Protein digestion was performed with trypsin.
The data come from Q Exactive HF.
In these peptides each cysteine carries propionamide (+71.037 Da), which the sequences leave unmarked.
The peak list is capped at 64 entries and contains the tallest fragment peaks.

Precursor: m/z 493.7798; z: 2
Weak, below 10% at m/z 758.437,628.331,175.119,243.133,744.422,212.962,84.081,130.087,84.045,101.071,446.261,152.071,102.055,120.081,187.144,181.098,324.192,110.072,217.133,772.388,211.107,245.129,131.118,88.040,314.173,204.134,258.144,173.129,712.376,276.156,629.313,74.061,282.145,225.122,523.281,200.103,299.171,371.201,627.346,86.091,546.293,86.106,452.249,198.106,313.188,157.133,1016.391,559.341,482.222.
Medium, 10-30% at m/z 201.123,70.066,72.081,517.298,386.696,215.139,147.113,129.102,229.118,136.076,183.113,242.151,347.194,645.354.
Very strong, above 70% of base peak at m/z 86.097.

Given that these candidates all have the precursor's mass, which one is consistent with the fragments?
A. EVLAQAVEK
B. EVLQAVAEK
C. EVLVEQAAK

B, peptide EVLQAVAEK.

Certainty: 0.99
Ions assigned: 72.081 (imm(V)); 84.045 (imm(E-H2O)); 84.081 (imm(K-NH3)); 86.097 (imm(L/I)); 101.071 (imm(Q)); 102.055 (a1); 129.102 (y1-H2O); 130.087 (y1-NH3); 147.113 (y1); 200.103 (int. QA); 201.123 (a2); 211.107 (b2-H2O); 229.118 (b2); 242.151 (int. LQ); 258.144 (y2-H2O); 276.156 (y2); 299.171 (int. QAV); 313.188 (int. LQA); 314.173 (y6-H2O(2+)); 324.192 (b3-H2O); 347.194 (y3); 446.261 (y4); 452.249 (b4-H2O); 517.298 (y5); 627.346 (y6-H2O); 628.331 (y6-NH3); 645.354 (y6); 758.437 (y7)